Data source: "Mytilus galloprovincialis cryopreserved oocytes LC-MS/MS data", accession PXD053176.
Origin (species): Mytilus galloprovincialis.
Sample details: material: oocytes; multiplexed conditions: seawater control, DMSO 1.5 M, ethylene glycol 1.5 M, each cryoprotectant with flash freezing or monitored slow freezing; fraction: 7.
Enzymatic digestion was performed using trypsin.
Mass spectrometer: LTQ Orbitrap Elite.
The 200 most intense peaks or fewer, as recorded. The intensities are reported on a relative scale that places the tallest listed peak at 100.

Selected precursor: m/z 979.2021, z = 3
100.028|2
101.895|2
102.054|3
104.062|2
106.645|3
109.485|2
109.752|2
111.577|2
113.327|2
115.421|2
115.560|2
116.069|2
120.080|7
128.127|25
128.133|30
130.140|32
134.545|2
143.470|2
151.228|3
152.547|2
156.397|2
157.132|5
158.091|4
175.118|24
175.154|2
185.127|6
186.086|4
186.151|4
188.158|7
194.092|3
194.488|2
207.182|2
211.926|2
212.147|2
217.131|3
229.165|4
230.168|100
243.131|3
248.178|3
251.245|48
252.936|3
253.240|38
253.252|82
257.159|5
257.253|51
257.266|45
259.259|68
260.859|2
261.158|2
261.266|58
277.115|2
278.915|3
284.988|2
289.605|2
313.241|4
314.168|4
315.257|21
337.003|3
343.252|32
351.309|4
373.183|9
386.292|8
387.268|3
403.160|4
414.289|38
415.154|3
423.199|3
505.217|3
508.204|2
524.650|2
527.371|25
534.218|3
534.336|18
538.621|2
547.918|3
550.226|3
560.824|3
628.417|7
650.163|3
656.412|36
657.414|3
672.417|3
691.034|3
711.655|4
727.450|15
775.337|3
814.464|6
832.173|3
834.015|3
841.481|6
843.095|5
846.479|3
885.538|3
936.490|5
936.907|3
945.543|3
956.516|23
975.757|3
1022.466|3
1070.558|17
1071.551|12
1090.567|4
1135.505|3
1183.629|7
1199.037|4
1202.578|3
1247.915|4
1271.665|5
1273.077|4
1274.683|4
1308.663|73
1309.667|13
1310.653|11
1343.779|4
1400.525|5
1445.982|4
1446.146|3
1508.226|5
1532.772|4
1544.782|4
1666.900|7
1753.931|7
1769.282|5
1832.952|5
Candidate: (+229.16)-LALEANDNISK(+229.16)PFQC(+57.02)LEFLVR (confident)
Bonds covered: 12 of 20
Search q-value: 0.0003
Protein's organism: Mytilus galloprovincialis
What each peak is: 175.12: y1, 387.27: y3, 534.34: y4, 936.49: y7, 1308.66: y10, 343.25: b1, 414.29: b2, 527.37: b3, 656.41: b4, 727.45: b5, 956.52: b7, 1070.56: b8, 814.46: b11 2+, 158.09: y1-NH3, 257.16: y2-NH3, 315.26: a1, 386.29: a2, 628.42: a4, 314.17: int. ALE, 373.18: int. PFQ, 403.16: int. C(+57.02)LE, 415.15: int. ANDN, 550.23: int. C(+57.02)LEF, 672.42: int. NISK(+229.16), 775.34: int. PFQC(+57.02)LE, 102.05: imm(E), 120.08: imm(F), 230.17: tag ion, 128.13: reporter ion, 128.13: reporter ion, 130.14: reporter ion, 657.41: b4 M+1, 1309.67: y10 M+1